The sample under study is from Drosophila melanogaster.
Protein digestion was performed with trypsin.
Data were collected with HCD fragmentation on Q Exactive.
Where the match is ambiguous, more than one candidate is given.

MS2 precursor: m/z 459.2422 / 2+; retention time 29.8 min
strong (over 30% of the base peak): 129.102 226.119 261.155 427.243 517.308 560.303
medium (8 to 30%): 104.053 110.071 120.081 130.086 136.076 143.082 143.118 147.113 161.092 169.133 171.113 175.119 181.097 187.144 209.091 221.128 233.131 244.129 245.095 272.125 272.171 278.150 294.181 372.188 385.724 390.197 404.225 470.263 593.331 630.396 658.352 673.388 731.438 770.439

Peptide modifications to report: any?
Yes, it has oxidation on M1.

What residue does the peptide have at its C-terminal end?
The residue is lysine (K).

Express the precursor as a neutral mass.
The calculation (m/z − 1.00728) × 2 returns 916.470 Da.

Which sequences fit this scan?
M(+15.99)PLGLENK - very strong

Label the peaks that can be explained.
129.102 (y1-H2O); 560.303 (y5); 427.243 (prec-CH4SO 2+); 261.155 (y2); 147.113 (y1); 181.097 (b2-CH4SO); 244.129 (y2-NH3); 130.086 (y1-NH3); 104.053 (imm M); 770.439 (y7); 673.388 (y6); 593.331 (b6-CH4SO); 372.188 (y3-H2O); 390.197 (y3); 294.181 (b3-CH4SO); 245.095 (b2); 385.724 (y7 2+)